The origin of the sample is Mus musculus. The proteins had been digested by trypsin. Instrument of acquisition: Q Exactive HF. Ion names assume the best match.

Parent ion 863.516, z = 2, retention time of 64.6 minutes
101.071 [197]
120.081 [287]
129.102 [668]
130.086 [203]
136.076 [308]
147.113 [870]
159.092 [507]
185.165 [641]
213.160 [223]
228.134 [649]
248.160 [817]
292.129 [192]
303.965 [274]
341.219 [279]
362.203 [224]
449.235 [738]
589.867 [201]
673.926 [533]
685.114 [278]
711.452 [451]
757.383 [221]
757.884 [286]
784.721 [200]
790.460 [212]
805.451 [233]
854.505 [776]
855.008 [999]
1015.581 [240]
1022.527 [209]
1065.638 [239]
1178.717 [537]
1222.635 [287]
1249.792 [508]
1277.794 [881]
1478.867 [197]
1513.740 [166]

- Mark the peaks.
  855.008 prec-NH3 2+, 1277.794 b12, 147.113 y1, 248.160 y2, 854.505 prec-H2O 2+, 449.235 y4, 129.102 y1-H2O, 228.134 b2, 185.165 int. LV-CO, 1178.717 b11, 1249.792 a12, 711.452 b6, 341.219 b3, 1015.581 y10, 1065.638 b10, 362.203 y3, 213.160 int. LV, 790.460 b15 2+, 130.086 y1-NH3, 589.867 b11 2+, 1478.867 b14

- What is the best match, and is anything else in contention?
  {"LNILTRPSGILVSNTK": "99%"}

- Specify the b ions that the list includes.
  b2, b3, b6, b10, b11, b12, b14 and b15.

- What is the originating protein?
  Zinc finger CCHC domain-containing protein 8 (Zcchc8, Q9CYA6), residues 77 to 92.

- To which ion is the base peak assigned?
  The ion at m/z 855.008 is prec-NH3 2+, corresponding to the whole peptide after loss of ammonia.